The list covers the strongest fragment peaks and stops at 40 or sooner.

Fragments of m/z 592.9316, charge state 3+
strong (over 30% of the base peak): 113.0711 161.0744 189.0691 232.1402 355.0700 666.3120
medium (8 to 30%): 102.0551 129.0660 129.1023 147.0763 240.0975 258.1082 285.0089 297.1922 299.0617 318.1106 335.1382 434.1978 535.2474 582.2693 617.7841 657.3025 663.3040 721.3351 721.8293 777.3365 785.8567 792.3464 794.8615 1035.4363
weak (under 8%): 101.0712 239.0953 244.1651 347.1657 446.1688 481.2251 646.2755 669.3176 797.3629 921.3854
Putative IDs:
1. GMEQPAKNEEQTSDGR | 99%
Chemical formula: C69H113N23O30S; Precursor error: -0.8 ppm; Share of listed intensity explained: 69%; Bonds covered: 13 of 15; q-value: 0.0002; From protein: Uncharacterized protein (BN1205_096700, A0A125YS48); Species: Toxoplasma gondii
Peak assignments: 232.1402 [y2], 347.1657 [y3], 434.1978 [y4], 535.2474 [y5], 663.3040 [y6], 792.3464 [y7], 921.3854 [y8], 1035.4363 [y9], 582.2693 [y10++], 617.7841 [y11++], 666.3120 [y12++], 794.8615 [y14++], 189.0691 [b2], 318.1106 [b3], 446.1688 [b4], 646.2755 [y6-NH3], 657.3025 [y12-H2O++], 721.3351 [y13-H2O++], 721.8293 [y13-NH3++], 785.8567 [y14-H2O++], 161.0744 [a2], 240.0975 [EQ-H2O internal], 258.1082 [EQ internal], 297.1922 [PAK internal], 669.3176 [PAKNEE internal], 101.0712 [imm Q], 102.0551 [imm E]

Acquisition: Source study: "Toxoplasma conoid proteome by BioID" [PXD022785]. Organism of origin: Toxoplasma gondii RH. Experimental condition: strain: RH Δku80 TATi; material: tachyzoites; treatment: biotin; dose: 150 µM; time: 24 h; medium: ED1 medium in human foreskin fibroblasts; extract: streptavidin pulldown. Digestion was done with trypsin. MS/MS acquired on Q Exactive.